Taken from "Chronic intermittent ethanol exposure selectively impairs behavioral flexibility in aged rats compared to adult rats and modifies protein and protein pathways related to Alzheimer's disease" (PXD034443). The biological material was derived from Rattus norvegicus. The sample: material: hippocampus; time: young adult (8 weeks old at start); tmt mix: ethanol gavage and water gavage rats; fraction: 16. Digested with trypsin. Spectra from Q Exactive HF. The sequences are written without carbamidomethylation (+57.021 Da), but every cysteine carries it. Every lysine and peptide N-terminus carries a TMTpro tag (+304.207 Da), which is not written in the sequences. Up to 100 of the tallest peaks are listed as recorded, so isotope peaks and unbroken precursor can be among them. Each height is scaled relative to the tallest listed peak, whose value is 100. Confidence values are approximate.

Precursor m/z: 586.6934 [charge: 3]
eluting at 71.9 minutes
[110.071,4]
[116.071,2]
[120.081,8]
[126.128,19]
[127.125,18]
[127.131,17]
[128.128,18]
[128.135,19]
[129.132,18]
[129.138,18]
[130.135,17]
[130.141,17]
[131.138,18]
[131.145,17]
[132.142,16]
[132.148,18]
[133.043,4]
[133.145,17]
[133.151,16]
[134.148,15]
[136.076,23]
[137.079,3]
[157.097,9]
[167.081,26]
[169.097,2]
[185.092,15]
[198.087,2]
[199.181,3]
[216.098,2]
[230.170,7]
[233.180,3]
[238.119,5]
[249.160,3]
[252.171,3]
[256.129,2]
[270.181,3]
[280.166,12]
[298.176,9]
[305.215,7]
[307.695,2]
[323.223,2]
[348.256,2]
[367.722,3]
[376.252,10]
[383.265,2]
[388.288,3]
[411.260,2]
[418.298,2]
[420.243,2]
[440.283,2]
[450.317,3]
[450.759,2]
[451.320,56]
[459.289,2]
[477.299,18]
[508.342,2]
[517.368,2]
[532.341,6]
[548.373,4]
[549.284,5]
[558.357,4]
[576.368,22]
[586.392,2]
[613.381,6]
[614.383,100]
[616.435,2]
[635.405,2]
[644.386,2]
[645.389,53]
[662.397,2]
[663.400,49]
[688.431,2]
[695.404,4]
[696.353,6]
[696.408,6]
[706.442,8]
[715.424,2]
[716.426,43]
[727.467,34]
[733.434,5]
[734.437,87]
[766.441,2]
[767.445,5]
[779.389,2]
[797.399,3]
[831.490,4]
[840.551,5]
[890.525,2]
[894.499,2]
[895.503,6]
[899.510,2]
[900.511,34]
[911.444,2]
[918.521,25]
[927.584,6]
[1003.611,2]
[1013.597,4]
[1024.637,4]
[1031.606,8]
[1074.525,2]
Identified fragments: 126.13 (reporter ion), 127.13 (reporter ion), 127.13 (reporter ion), 128.13 (reporter ion), 128.14 (reporter ion), 129.13 (reporter ion), 129.14 (reporter ion), 130.14 (reporter ion), 130.14 (reporter ion), 131.14 (reporter ion), 131.15 (reporter ion), 132.14 (reporter ion), 132.15 (reporter ion), 133.15 (reporter ion), 133.15 (reporter ion), 134.15 (reporter ion), 136.08 (immonium Y), 137.08 (immonium Y iso1), 157.10 (int(PS-CO)), 167.08 (int(PS-H2O)), 169.10 (int(AP)), 185.09 (int(PS)), 238.12 (int(SAP-H2O)), 256.13 (int(SAP)), 280.17 (int(PSL-H2O)), 298.18 (int(PSL)), 305.22 (intact tag), 307.70 (y_2++), 348.26 (a_1), 376.25 (b_1), 411.26 (int(PSLL)), 451.32 (y_1), 459.29 (b_2-H2O), 477.30 (b_2), 548.37 (a_3), 558.36 (b_3-H2O), 576.37 (b_3), 614.38 (y_2), 635.41 (a_4), 645.39 (b_4-H2O), 663.40 (b_4), 706.44 (a_5), 716.43 (b_5-H2O), 727.47 (y_3), 734.44 (b_5), 831.49 (b_6), 840.55 (y_4), 890.53 (a_7), 900.51 (b_7-H2O), 918.52 (b_7), 927.58 (y_5), 1003.61 (a_8), 1013.60 (b_8-H2O), 1024.64 (y_6), 1031.61 (b_8)
Candidates, best first:
* ATVSAPSLLYK	0.99
Mods: only the fixed ones | Formula: C69[13C]14H138N14[15N]4O22 | Calculated monoisotopic mass: 1757.0584 Da | Error: -0.0 ppm | Explained intensity: 87% | Taxon: Rattus norvegicus | Neutral mass: 1757.058 Da